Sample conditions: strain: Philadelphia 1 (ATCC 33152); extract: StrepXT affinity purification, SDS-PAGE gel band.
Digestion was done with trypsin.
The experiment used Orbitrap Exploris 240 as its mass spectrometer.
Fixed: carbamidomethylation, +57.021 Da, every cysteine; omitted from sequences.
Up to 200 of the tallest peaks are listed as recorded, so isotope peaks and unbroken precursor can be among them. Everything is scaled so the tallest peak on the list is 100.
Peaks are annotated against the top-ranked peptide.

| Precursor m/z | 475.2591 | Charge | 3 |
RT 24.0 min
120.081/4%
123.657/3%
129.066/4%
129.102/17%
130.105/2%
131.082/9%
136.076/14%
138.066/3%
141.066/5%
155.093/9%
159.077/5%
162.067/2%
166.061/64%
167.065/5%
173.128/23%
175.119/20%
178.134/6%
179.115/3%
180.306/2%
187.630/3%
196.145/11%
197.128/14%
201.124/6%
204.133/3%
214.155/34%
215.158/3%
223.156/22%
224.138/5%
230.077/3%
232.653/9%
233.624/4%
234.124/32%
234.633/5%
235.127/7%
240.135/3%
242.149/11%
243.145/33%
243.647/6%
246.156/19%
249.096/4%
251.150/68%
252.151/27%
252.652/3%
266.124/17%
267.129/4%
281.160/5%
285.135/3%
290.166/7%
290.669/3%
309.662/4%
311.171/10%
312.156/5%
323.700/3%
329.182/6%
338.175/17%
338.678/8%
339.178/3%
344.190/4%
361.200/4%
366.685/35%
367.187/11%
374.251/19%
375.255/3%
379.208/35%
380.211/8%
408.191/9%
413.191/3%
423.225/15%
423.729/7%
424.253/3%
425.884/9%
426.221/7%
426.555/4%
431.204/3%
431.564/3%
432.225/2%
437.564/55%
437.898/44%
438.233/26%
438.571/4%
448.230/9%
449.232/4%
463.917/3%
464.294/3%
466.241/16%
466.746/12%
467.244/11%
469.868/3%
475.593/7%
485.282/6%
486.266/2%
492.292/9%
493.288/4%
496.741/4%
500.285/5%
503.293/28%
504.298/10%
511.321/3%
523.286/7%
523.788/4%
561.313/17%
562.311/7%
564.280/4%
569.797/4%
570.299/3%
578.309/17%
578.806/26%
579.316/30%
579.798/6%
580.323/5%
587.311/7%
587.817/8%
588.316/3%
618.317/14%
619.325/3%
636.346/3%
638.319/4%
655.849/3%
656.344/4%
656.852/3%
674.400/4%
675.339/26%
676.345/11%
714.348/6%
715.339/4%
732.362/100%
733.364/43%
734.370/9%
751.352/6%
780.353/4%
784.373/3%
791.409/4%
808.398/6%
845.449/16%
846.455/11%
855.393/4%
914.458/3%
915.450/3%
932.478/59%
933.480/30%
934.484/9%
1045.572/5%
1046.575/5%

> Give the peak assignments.
175.12 y1, 246.16 y2, 374.25 y3, 187.63 y3++, 503.29 y4, 618.32 y5, 309.66 y5++, 675.34 y6, 338.18 y6++, 732.36 y7, 366.69 y7++, 845.45 y8, 423.23 y8++, 932.48 y9, 1045.57 y10, 523.29 y10++, 587.31 y11++, 655.85 y12++, 437.56 y12+++, 251.15 b2, 379.21 b3, 492.29 b4, 579.32 b5, 290.17 b5++, 179.12 y3-NH3++, 485.28 y4-H2O, 486.27 y4-NH3, 243.15 y4-H2O++, 714.35 y7-H2O, 715.34 y7-NH3, 914.46 y9-H2O, 578.31 y11-H2O++, 578.81 y11-NH3++, 361.20 b3-H2O, 561.31 b5-H2O, 281.16 b5-H2O++, 674.40 b6-H2O, 223.16 a2, 464.29 a4, 173.13 int IS-CO, 201.12 int IS, 214.16 int QI-CO, 230.08 int GGD, 242.15 int QI, 266.12 int HQ, 311.17 int QIS-H2O, 329.18 int QIS, 466.24 int HQIS, 215.16 int QI-CO M+1, 243.65 y4-H2O++ M+1, 252.15 b2 M+1, 267.13 int HQ M+1, 290.67 b5++ M+1, 338.68 y6++ M+1, 339.18 y6++ M+2, 367.19 y7++ M+1, 375.26 y3 M+1, 380.21 b3 M+1, 423.73 y8++ M+1, 437.90 y12+++ M+1, 438.23 y12+++ M+2, 438.57 y12+++ M+3, 504.30 y4 M+1, 523.79 y10++ M+1, 562.31 b5-H2O M+1, 580.32 b5 M+1, 587.82 y11++ M+1, 588.32 y11++ M+2, 619.33 y5 M+1, 676.35 y6 M+1, 733.36 y7 M+1, 734.37 y7 M+2, 846.46 y8 M+1, 933.48 y9 M+1, 934.48 y9 M+2, 1046.58 y10 M+1

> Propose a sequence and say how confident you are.
IHQISLGGDEKAR [0.99]